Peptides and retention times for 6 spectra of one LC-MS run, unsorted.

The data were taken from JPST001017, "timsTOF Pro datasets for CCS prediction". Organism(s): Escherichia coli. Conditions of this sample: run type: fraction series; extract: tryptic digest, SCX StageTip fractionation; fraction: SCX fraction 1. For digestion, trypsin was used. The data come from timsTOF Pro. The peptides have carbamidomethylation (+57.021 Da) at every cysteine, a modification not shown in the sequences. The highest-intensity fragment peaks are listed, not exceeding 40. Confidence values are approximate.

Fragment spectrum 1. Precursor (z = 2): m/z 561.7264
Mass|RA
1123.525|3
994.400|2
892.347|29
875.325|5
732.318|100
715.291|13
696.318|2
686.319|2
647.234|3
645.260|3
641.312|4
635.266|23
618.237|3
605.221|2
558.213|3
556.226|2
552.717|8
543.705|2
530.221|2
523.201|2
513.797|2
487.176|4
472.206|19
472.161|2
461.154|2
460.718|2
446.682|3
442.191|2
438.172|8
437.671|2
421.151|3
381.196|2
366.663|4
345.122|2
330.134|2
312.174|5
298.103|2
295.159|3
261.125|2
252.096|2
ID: ETCPYCHR
Confidence: 99%
Fragment matches:
  312.174 y2
  366.663 y5²⁺
  421.151 int CPY
  446.682 y6²⁺
  461.154 int YCH
  472.206 y3
  552.717 prec-H2O²⁺
  618.237 y4-NH3
  635.266 y4
  715.291 y5-NH3
  732.318 y5
  875.325 y6-NH3
  892.347 y6
RT: 22.2 min

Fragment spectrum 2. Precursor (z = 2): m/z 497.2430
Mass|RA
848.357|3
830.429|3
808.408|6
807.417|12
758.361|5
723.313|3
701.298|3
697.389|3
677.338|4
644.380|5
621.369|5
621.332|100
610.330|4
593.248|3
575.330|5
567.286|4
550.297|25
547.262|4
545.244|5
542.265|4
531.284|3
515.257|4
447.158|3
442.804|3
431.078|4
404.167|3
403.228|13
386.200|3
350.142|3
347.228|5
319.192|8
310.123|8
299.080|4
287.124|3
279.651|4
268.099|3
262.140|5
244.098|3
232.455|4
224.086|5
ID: DAWAFVER
Confidence: 99%
Fragment matches:
  386.200 y3-NH3
  403.228 y3
  550.297 y4
  621.332 y5
  807.417 y6
RT: 57.9 min

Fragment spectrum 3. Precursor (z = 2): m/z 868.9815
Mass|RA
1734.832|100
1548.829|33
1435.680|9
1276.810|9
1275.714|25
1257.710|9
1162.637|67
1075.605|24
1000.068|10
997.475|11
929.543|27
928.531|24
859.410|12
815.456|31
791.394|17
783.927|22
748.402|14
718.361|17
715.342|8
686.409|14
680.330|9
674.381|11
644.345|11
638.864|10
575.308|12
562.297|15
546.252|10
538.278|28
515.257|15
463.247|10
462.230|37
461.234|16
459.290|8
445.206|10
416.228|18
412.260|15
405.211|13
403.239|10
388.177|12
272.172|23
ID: VAQYISFLELNQIAK
Confidence: 99%
Fragment matches:
  405.211 int QYI
  445.206 b4-NH3
  459.290 y4
  462.230 b4
  575.308 b5
  644.345 b6-H2O
  686.409 y6
  783.927 y13²⁺
  791.394 b7-H2O
  815.456 y7
  928.531 y8
  1075.605 y9
  1162.637 y10
  1257.710 y11-H2O
  1275.714 y11
  1548.829 y13-H2O
RT: 81.0 min

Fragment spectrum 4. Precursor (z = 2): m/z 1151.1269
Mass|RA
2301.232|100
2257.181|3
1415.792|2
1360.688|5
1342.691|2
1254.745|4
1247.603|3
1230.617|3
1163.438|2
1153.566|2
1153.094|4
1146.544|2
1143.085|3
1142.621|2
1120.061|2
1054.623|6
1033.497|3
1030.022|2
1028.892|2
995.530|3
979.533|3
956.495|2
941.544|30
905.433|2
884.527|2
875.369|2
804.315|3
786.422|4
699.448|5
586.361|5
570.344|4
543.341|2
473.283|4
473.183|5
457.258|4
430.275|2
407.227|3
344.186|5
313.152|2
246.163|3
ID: LTEILSETCSIIGANILNIAR
Confidence: 99%
Fragment matches:
  344.186 b3
  457.258 b4
  473.283 y4
  570.344 b5
  586.361 y5
  699.448 y6
  786.422 b7
  884.527 y8
  941.544 y9
  979.533 y18²⁺
  1054.623 y10
  1142.621 prec-NH3²⁺
  1247.603 b11
  1254.745 y12
  1342.691 b12-H2O
  1360.688 b12
  2301.232 prec
RT: 96.5 min

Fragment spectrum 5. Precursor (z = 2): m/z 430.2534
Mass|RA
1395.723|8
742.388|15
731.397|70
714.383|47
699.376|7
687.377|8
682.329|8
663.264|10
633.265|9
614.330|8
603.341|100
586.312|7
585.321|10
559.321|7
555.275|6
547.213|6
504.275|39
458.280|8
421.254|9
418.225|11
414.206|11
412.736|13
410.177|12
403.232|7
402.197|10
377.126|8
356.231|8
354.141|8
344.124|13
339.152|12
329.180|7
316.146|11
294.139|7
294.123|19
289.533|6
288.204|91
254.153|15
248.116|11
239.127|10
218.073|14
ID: KQVTDLR
Confidence: 99%
Fragment matches:
  288.204 y2
  329.180 int QVT
  356.231 b3
  403.232 y3
  421.254 prec-H2O²⁺
  504.275 y4
  555.275 b5-NH3
  586.312 y5-NH3
  603.341 y5
  714.383 y6-NH3
  731.397 y6
RT: 23.6 min

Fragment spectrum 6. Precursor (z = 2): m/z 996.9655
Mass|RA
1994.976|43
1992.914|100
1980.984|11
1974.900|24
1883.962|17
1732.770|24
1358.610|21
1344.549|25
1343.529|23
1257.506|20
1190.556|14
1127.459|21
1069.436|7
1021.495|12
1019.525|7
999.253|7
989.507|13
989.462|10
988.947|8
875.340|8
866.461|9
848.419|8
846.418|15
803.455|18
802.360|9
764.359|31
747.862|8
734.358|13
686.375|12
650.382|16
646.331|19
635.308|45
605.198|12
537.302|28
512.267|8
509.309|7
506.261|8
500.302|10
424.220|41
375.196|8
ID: LFYLISEDM(ox)TEPYEAR
Confidence: 99%
Fragment matches:
  375.196 y3
  424.220 b3
  509.309 a4
  537.302 b4
  635.308 y5
  650.382 b5
  764.359 y6
  866.461 b7
  1127.459 y9
  1343.529 y11
  1358.610 b11
  1732.770 y14
  1992.914 prec
RT: 69.7 min